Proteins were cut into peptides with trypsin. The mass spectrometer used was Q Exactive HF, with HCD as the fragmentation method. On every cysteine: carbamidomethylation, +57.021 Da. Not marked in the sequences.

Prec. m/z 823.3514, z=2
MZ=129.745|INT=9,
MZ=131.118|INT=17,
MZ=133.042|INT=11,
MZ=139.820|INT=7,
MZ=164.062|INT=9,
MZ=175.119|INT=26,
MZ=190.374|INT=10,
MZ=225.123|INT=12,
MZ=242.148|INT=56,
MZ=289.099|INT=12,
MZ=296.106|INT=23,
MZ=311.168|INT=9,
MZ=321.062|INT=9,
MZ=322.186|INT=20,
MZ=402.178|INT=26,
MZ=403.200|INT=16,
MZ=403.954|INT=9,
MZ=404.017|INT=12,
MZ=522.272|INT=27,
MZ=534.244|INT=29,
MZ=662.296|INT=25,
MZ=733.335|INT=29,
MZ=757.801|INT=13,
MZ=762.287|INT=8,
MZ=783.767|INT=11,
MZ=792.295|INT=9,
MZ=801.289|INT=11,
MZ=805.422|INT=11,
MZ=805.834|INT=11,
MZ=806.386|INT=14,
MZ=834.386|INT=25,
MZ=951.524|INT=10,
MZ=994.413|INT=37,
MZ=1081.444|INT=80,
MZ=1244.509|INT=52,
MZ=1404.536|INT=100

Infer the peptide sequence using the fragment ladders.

For precursor m/z 823.3514 and charge 2+: neutral mass 1644.688 Da.

y ladder as read from the C-terminus, with water plus a proton (19.018) as the base:
y1 175.119: +156.101 = R
y3 403.200: +228.081 = a gap consistent with M + P, or N + N
y4 534.244: +131.044 = M
y5 662.296: +128.052 = Q
y6 733.335: +71.039 = A
y7 834.386: +101.051 = T
y8 994.413: +160.027 = C(+57.02)
y9 1081.444: +87.031 = S
y10 1244.509: +163.065 = Y
y11 1404.536: +160.027 = C(+57.02)
Step from the last y ion to MH+: 241.16 = a gap consistent with K + L/I, or L/I + Q

Series: b; read from: N-terminus; start: a proton (1.007):
b2 242.148: +241.141 = a gap consistent with L/I + Q
b3 402.178: +160.030 = C(+57.02)

So far the sequence reads [241.141]CYSCTAQM[228.081]R, with masses in place of the unread parts.

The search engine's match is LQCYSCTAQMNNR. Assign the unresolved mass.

LQ accounts for the 241.141 gap (calc. 241.143).
NN accounts for the 228.081 gap (calc. 228.086).
Its calculated mass is 1644.681 Da, and the precursor gives 1644.688.

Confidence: very strong
What each peak is: 133.04 C(cam) immonium; 175.12 y1; 225.12 b2-NH3; 242.15 b2; 402.18 b3; 403.20 y3; 534.24 y4; 662.30 y5; 733.34 y6; 757.80 y12-H2O²⁺; 834.39 y7; 994.41 y8; 1081.44 y9; 1244.51 y10; 1404.54 y11